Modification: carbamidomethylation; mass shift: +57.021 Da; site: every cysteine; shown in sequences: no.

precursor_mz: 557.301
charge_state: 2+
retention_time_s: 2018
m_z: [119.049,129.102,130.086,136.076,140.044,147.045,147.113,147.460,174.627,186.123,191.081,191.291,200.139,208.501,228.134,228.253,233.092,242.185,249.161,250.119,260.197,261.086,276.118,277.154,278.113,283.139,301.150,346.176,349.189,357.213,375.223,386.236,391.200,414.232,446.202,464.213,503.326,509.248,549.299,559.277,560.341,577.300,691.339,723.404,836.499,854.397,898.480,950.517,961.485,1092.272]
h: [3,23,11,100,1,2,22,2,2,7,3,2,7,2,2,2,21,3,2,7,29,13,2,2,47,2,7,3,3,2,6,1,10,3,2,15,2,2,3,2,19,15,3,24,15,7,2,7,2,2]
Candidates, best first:
- YNLYGKDIK (very strong, 99%)
Elemental formula: C52H80N12O15
Bonds covered: 6 of 8
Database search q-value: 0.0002
Measured neutral mass: 1112.587 Da
Order not shown by the fragments: Y1-N2, G5-K6
Annotation: 129.10 is y1-H2O; 130.09 is y1-NH3; 136.08 is imm(Y); 147.11 is y1; 186.12 is internal-GK; 200.14 is internal-NL-CO; 228.13 is internal-NL; 242.19 is y2-H2O; 249.16 is internal-LY-CO; 250.12 is a2; 260.20 is y2; 261.09 is b2-NH3; 277.15 is internal-LY; 278.11 is b2; 301.15 is internal-GKD; 349.19 is internal-YGK; 357.21 is y3-H2O; 375.22 is y3; 391.20 is b3; 414.23 is internal-GKDI; 464.21 is internal-YGKD; 560.34 is y5; 723.40 is y6; 854.40 is b7

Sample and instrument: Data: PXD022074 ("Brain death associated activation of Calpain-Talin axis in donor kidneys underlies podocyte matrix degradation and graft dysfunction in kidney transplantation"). The sample material stems from Homo sapiens. Recorded for this sample: run type: fraction series; material: kidney cortex biopsy, pooled; fraction: gel slice 19. Proteins were cut into peptides with trypsin. MS instrument: Q Exactive HF.